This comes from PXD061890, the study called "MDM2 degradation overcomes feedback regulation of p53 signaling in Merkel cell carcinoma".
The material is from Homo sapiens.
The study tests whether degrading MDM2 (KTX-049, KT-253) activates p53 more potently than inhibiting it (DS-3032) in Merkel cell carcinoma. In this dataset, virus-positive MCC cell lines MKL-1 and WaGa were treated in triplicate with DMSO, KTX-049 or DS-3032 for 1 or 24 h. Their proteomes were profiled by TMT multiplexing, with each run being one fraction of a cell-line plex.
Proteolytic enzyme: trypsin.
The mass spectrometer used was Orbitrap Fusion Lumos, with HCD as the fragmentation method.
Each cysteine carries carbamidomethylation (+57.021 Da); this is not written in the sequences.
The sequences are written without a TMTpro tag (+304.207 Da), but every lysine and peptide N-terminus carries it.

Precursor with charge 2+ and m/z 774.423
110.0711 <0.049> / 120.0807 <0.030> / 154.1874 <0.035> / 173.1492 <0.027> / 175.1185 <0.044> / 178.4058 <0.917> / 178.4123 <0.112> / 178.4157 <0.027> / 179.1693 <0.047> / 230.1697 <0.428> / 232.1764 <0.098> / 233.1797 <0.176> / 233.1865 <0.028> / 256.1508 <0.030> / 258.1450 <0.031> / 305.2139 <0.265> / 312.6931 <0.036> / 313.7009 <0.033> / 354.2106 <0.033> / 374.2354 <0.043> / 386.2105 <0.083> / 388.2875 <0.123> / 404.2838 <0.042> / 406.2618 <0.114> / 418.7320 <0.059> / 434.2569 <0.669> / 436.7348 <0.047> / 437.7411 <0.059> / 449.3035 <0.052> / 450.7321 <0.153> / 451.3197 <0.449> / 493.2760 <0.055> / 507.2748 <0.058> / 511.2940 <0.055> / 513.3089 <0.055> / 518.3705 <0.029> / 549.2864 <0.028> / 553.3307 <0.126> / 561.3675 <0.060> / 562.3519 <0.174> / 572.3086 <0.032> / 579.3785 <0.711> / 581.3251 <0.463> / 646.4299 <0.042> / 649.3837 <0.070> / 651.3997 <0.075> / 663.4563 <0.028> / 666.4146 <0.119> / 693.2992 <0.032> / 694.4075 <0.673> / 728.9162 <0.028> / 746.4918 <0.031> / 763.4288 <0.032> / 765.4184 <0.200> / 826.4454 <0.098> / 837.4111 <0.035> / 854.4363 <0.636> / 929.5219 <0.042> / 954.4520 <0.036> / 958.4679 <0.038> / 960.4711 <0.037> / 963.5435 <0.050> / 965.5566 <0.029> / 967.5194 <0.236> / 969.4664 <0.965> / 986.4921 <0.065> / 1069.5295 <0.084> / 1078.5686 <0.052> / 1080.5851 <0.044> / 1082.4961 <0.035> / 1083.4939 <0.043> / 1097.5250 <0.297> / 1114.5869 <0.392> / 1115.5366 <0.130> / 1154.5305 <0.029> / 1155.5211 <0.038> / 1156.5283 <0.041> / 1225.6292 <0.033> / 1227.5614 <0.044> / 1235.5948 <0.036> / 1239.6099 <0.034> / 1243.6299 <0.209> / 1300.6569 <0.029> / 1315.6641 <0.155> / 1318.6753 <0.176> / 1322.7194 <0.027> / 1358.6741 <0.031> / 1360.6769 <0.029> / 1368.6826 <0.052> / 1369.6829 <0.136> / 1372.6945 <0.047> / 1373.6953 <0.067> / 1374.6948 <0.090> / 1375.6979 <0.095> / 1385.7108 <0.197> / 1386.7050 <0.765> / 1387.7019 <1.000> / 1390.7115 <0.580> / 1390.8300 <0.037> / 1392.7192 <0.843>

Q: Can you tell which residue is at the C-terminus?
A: Lysine, symbol K.

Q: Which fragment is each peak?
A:
969.4664,b5
579.3785,y2
694.4075,b3
434.2569,b1
854.4363,b4
581.3251,b2
451.3197,y1
1114.5869,y6
1097.5250,b6
305.2139,tag ion
967.5194,y5
765.4184,parent-H2O^2
562.3519,y2-NH3
553.3307,a2
666.4146,a3
406.2618,a1
826.4454,a4
1069.5295,a6
561.3675,y2-H2O
837.4111,y4-NH3
120.0807,Imm-F
549.2864,y6-NH3^2

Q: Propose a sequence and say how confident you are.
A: EFLCDQK
Est. probability: 0.99

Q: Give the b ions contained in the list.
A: b1, b2, b3, b4, b5 and b6.

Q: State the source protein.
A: Allograft inflammatory factor 1-like (AIF1L, Q9BQI0), residues 32 to 38.